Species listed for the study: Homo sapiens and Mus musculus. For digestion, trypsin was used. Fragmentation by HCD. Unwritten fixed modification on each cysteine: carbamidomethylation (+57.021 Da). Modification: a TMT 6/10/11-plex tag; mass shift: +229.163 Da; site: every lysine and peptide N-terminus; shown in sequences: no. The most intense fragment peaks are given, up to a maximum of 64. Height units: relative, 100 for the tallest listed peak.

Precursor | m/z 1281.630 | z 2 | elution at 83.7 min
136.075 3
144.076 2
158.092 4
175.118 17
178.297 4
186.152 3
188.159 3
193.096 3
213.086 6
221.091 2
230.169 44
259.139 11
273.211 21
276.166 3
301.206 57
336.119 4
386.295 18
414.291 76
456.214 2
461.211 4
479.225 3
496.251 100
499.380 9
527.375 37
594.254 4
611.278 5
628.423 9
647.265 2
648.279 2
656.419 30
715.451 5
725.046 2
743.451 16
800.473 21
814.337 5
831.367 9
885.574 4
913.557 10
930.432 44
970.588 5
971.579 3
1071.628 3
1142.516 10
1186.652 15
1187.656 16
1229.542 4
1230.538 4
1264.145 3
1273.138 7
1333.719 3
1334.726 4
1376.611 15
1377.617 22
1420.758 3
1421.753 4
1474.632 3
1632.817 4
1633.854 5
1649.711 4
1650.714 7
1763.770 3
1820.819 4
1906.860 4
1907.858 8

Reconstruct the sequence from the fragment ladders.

Neutral mass 2561.245 Da (precursor m/z 1281.630, 2+).

y-ion ladder, read starting at the C-terminus, from H2O plus a proton (19.018):
y1 175.118: +156.100 = R
y2 276.166: +101.048 = T
y4 496.251: +220.085 = perhaps G + Y (order unknown)
y5 611.278: +115.027 = a mass that would fit D
y7 831.367: +220.089 = perhaps G + Y (order unknown)
y8 930.432: +99.065 = V
y10 1142.516: +212.084 = perhaps D + P (order unknown)
y11 1229.542: +87.026 = S
y12 1376.611: +147.069 = F
y(n) 1649.711: +273.100 = perhaps C(+57.02) + L/I, or S + W (order unknown)
y(n) 1906.860: +257.149 = perhaps R + T (order unknown)
From the last y ion up to MH+: 655.39 = a stretch of undetermined residues

Reading the b ions from the N-terminus, with a proton (1.007) as the start:
b1 301.206: +300.199 = A with the terminal +229.16
b2 414.291: +113.085 = L/I
b3 527.375: +113.084 = L/I
b4 656.419: +129.044 = E
b5 743.451: +87.032 = S
b6 800.473: +57.022 = G
b7 913.557: +113.084 = L/I
b8 970.588: +57.031 = G
b9 1071.628: +101.040 = T
b10 1186.652: +115.024 = D
b11 1333.719: +147.067 = F
b12 1420.758: +87.039 = S

Combined: ALLESGLGTDFS<212.084>V<220.089><115.027><220.085>TR. These steps give only the mass of each gap. Read L as L or I.

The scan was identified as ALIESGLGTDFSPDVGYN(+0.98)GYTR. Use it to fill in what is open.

212.084: PD, 212.080 by calculation
220.089: GY, 220.085 by calculation
115.027: N(+0.98), 115.027 by calculation
220.085: GY, 220.085 by calculation
Calculated mass 2561.249 Da; observed 2561.245 Da.

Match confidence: secure, 99%
Marked peaks: 175.118 is y1 | 276.166 is y2 | 496.251 is y4 | 611.278 is y5 | 831.367 is y7 | 930.432 is y8 | 1142.516 is y10 | 1229.542 is y11 | 1376.611 is y12 | 1649.711 is y15 | 1906.860 is y18 | 301.206 is b1 | 414.291 is b2 | 527.375 is b3 | 656.419 is b4 | 743.451 is b5 | 800.473 is b6 | 913.557 is b7 | 970.588 is b8 | 1071.628 is b9 | 1186.652 is b10 | 1333.719 is b11 | 1420.758 is b12 | 1632.817 is b14 | 158.092 is y1-17 | 259.139 is y2-17 | 479.225 is y4-17 | 594.254 is y5-17 | 814.337 is y7-17 | 1474.632 is y13-17 | 273.211 is a1 | 386.295 is a2 | 499.380 is a3 | 628.423 is a4 | 715.451 is a5 | 193.096 is GY-28 internal | 213.086 is PD internal | 221.091 is GY internal | 336.119 is GYN(+0.98) internal | 647.265 is PDVGYN(+0.98) internal | 136.075 is imm Y | 230.169 is whole tag | 1187.656 is b10 iso1 | 1230.538 is y11 iso1 | 1334.726 is b11 iso1 | 1377.617 is y12 iso1 | 1421.753 is b12 iso1 | 1650.714 is y15 iso1 | 1907.858 is y18 iso1